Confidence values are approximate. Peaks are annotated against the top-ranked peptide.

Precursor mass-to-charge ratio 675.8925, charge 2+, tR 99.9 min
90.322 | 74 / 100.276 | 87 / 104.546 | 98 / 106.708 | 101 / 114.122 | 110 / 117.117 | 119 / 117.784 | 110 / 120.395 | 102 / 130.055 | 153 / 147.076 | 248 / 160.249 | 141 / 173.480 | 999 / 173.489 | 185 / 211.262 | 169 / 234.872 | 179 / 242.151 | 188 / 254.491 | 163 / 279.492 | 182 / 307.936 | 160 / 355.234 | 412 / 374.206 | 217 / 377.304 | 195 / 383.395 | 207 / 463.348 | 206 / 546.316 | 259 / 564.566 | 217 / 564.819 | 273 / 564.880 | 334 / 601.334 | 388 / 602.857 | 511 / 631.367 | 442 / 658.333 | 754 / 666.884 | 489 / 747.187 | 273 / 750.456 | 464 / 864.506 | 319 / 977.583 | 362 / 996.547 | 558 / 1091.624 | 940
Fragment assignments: 147.076 (y2+ +GA) | 374.206 (y5+ +GGL) | 601.334 (y8+ +GGL) | 996.547 (y13+) | 242.151 (b2+ +QL) | 355.234 (b3+ +I) | 750.456 (b8+) | 864.506 (b10+ +GG) | 977.583 (b11+ +L) | 1091.624 (b13+ +GG) | 666.884 (precursor-H2O++)
Suggested sequence: QLIGPAGLGGLGGLGA
Assignment confidence: 0.90
Modifications: none
Molecular formula: C60H103N17O18
Intensity explained: 40%
From protein: Proteasomal ubiquitin receptor ADRM1 (ADRM1, Q16186)
Location: 170-185
Observed mass: 1349.770 Da
Order taken from the database: Q1-L2, G4-L8, G15-A16

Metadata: organism=Homo sapiens. Which protease was used? None; the peptides were measured undigested. MS instrument: Orbitrap Fusion.